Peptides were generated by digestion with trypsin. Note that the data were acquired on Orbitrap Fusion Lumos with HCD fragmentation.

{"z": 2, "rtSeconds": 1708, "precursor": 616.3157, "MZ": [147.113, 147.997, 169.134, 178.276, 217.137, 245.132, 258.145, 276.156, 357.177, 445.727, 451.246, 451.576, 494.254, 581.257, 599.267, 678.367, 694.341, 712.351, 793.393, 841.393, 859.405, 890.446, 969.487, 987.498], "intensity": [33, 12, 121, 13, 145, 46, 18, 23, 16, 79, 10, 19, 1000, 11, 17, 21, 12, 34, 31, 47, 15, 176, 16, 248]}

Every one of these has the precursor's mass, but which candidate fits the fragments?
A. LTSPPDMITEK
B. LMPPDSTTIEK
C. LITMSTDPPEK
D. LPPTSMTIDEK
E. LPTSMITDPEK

The answer is B. b and y ion matches: 2 for A, 9 for B, 2 for C, 2 for D and 2 for E.

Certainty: 0.99
Interpreted peaks:
147.113  y1
276.156  y2
678.367  y6
793.393  y7
890.446  y8
445.727  y8 2+
987.498  y9
494.254  y9 2+
245.132  b2
258.145  y2-H2O
969.487  y9-H2O
217.137  a2
599.267  int PPDSTT